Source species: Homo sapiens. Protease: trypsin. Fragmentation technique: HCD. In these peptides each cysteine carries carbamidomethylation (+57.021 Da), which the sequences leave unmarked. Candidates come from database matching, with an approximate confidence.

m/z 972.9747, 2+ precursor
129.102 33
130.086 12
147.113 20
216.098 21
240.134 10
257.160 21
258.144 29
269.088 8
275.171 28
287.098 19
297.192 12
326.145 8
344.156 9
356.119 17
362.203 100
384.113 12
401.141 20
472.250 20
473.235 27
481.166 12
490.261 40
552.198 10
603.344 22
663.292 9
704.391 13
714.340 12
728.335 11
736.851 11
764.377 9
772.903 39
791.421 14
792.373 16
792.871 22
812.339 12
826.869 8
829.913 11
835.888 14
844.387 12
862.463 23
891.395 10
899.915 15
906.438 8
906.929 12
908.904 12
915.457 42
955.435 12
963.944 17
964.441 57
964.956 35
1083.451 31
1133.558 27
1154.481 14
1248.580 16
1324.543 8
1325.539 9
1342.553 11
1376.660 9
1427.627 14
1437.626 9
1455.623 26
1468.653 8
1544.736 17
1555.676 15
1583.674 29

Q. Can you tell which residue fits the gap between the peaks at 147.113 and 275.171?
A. Spacing 128.058 -> glutamine (Q), residue mass 128.059.

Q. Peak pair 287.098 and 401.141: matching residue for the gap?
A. The peaks are 114.043 apart, matching asparagine (N) with residue mass 114.043.

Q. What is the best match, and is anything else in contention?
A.
* DGNNPAKN(deam)RDASTLQSQK: 0.99

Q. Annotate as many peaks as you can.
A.
  129.102 y1-H2O
  130.086 y1-NH3
  147.113 y1
  216.098 internal-QS
  257.160 y2-H2O
  258.144 y2-NH3
  269.088 b3-H2O
  275.171 y2
  287.098 b3
  297.192 internal-PAK
  326.145 internal-NNP
  344.156 internal-QSQ
  362.203 y3
  384.113 b4-NH3
  401.141 b4
  472.250 y4-H2O
  473.235 y4-NH3
  481.166 b5-NH3
  490.261 y4
  552.198 b6-NH3
  603.344 y5
  663.292 b13-NH3^2+
  704.391 y6
  728.335 b14^2+
  772.903 y14^2+
  791.421 y7
  792.373 b15^2+
  792.871 b15^2+ isotope
  835.888 b16^2+
  862.463 y8
  899.915 b17^2+
  915.457 y17^2+

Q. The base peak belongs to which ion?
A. m/z 362.203 corresponds to y3, i.e. the last 3 residues (SQK), charge 1+.

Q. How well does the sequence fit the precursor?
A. With a calculated m/z of 972.9721, the error comes to +2.6 ppm.

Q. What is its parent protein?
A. High mobility group nucleosome-binding domain-containing protein 4 (HMGN4, O00479), residues 65 to 82.

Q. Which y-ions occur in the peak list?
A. y1, y2, y3, y4, y5, y6, y7, y8, y14 and y17.